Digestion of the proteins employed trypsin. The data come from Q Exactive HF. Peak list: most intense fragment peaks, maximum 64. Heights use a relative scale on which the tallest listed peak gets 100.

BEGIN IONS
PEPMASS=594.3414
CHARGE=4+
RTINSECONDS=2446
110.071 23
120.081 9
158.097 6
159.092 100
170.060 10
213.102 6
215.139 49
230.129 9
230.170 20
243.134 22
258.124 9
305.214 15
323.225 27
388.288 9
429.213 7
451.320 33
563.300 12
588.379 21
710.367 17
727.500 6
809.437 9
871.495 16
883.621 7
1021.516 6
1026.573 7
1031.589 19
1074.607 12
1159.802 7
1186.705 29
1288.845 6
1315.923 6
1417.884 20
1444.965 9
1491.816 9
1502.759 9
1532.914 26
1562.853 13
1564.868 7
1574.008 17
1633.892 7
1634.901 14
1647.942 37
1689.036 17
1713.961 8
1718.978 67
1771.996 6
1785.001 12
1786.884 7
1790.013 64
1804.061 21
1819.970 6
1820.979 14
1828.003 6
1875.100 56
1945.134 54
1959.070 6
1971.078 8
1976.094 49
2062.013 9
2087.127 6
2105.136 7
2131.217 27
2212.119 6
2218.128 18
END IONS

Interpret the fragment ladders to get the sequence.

For precursor m/z 594.3414 and charge 4+: neutral mass 2373.336 Da.

y series, read from the C-terminus, starting from water plus a proton (19.018):
y1 451.320: +432.302 = K(+304.21)
y2 883.621: +432.301 = K(+304.21)
y3 1315.923: +432.302 = K(+304.21)
y4 1444.965: +129.042 = E
y5 1574.008: +129.043 = E
y6 1689.036: +115.028 = D
y7 1804.061: +115.025 = D
y8 1875.100: +71.039 = A
From the last y ion to the intact peptide (MH+): 499.24 = a gap (residues unknown)

b ions: N-terminus first, starting mass one proton (1.007):
b2 243.134: +242.127 = maybe E + L/I; order not shown
b3 429.213: +186.079 = W

b 429.213 plus y 1875.100 differs from the neutral mass plus two protons by 71.04 = A

The steps fix [gap 242.127]WAADDEEK(tmtpro)K(tmtpro)K(tmtpro), where a mass stands for residues that they leave open.

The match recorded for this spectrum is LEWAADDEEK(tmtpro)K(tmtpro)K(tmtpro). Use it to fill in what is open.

LE weighs 242.127, for the gap of 242.127.
Whole peptide: calculated 2373.336 Da, measured 2373.336.

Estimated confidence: secure
Labelled peaks:
y1: 451.320
y2: 883.621
y3: 1315.923
y4: 1444.965
y5: 1574.008
y6: 1689.036
y7: 1804.061
y8: 1875.100
b2: 243.134
b3: 429.213
a2: 215.139
Imm-W: 159.092
whole tag: 305.214